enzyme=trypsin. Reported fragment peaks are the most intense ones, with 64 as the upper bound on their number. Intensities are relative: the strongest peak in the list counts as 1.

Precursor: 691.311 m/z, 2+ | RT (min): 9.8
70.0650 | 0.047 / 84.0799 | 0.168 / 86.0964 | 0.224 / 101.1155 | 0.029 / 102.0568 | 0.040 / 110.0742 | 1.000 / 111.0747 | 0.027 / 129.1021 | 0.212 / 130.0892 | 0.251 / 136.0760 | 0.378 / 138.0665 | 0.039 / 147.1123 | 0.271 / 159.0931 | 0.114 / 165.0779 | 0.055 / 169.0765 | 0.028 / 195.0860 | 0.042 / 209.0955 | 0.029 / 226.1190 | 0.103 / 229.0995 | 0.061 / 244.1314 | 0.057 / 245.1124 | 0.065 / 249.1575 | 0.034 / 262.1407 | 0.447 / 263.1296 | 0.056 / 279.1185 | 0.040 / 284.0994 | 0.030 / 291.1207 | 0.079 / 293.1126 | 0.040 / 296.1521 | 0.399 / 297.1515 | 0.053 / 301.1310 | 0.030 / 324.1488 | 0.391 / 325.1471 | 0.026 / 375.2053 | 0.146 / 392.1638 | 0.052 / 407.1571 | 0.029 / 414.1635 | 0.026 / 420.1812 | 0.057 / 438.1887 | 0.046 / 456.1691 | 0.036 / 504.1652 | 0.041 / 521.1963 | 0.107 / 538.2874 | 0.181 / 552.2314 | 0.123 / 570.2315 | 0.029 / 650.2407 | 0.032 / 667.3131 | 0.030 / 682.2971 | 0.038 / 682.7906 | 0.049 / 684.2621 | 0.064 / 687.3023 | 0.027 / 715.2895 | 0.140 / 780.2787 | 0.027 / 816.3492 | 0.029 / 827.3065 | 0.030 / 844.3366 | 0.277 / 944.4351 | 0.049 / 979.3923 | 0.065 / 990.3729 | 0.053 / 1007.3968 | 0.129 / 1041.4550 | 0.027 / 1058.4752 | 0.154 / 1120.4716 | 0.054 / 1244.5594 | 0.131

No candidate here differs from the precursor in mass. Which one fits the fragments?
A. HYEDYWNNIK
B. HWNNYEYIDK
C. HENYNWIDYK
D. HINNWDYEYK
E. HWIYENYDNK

B; HWNNYEYIDK.

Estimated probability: 99%
What each peak is: {"110.0742": "imm(H)", "262.1407": "y2", "296.1521": "a2", "324.1488": "b2", "136.0760": "imm(Y)", "844.3366": "b6", "147.1123": "y1", "130.0892": "y1-NH3", "86.0964": "imm(L/I)", "129.1021": "y1-H2O", "538.2874": "y4", "84.0799": "imm(K-NH3)", "1058.4752": "y8", "715.2895": "b5", "1244.5594": "y9", "1007.3968": "b7", "552.2314": "b4", "159.0931": "imm(W)", "521.1963": "int(NNYE)", "245.1124": "y2-NH3", "979.3923": "a7", "244.1314": "y2-H2O", "420.1812": "b3-H2O", "1120.4716": "b8", "990.3729": "b7-NH3", "297.1515": "a2 isotope", "682.7906": "precursor-NH3^2", "944.4351": "y7", "438.1887": "b3", "102.0568": "imm(E)", "293.1126": "int(YE)", "682.2971": "precursor-H2O^2", "456.1691": "int(YEY)", "827.3065": "b6-NH3", "301.1310": "int(WN)", "407.1571": "int(NYE)", "816.3492": "a6", "1041.4550": "y8-NH3", "687.3023": "a5", "414.1635": "b6-NH3^2", "325.1471": "b2 isotope"}